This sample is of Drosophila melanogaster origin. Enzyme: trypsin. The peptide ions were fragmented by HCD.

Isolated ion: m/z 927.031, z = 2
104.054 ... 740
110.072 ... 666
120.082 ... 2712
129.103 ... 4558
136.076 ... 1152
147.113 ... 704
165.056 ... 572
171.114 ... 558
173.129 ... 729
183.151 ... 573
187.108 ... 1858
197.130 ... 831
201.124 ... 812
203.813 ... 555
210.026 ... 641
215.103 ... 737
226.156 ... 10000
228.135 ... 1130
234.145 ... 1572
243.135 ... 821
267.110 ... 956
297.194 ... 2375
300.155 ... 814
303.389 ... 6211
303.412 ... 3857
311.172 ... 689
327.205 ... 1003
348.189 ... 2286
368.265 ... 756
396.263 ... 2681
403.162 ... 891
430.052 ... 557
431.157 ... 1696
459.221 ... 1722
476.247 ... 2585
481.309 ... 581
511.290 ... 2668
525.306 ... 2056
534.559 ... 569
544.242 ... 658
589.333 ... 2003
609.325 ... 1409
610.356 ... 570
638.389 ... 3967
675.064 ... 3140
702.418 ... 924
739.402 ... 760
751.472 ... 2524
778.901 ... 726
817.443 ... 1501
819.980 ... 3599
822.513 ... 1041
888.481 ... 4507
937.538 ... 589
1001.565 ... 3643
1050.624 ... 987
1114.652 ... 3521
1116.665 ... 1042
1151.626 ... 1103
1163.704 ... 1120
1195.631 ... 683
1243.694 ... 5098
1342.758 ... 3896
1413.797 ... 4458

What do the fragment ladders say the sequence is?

Precursor neutral mass is 1852.047 Da (m/z 927.031, charge state 2+).

From a start of water plus a proton (19.018), the y ions read from the C-terminal end:
y1 147.113: +128.095 = K
y2 234.145: +87.032 = S
y3 348.189: +114.044 = N
y4 476.247: +128.058 = Q
y5 589.333: +113.086 = L/I
y6 702.418: +113.085 = L/I
y7 817.443: +115.025 = D
y8 888.481: +71.038 = A
y9 1001.565: +113.084 = L/I
y10 1114.652: +113.087 = L/I
y11 1243.694: +129.042 = E
y12 1342.758: +99.064 = V
y13 1413.797: +71.039 = A
From the last y ion to the intact peptide (MH+): 439.26 = residues left unassigned

b series (read from the N-terminus; start 1.007, a proton):
b2 215.103: +214.096 = a gap that may be D + V (this step gives no order)
b? 511.290: +296.187 = residues left unassigned
b? 610.356: +99.066 = V
b? 739.402: +129.046 = E
b? 1151.626: +412.224 = residues left unassigned

The complement of y 1413.797 lies 225.16 from b 215.103: a gap that may be K + P (this step gives no order)

These steps get as far as <gap 214.096><gap 225.16>AVELLADLLQNSK, leaving the gaps open. Each L may be isoleucine.

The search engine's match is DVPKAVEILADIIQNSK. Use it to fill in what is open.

214.096 Da is DV, whose residues add up to 214.095.
225.16 Da is PK, whose residues add up to 225.148.
Whole peptide: calculated 1852.031 Da, measured 1852.047.

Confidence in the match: high, 99%
Explained peaks:
  129.103 y1-H2O
  147.113 y1
  171.114 int(AV)
  187.108 a2
  197.130 int(VP)
  215.103 b2
  226.156 int(PK)
  234.145 y2
  243.135 int(EI)
  297.194 int(PKA)
  300.155 int(AVE)
  348.189 y3
  396.263 int(VPKA)
  459.221 y4-NH3
  476.247 y4
  511.290 b5
  525.306 int(PKAVE)
  589.333 y5
  610.356 b6
  638.389 int(PKAVEI)
  702.418 y6
  739.402 b7
  817.443 y7
  819.980 y15++
  888.481 y8
  1001.565 y9
  1114.652 y10
  1151.626 b11
  1243.694 y11
  1342.758 y12
  1413.797 y13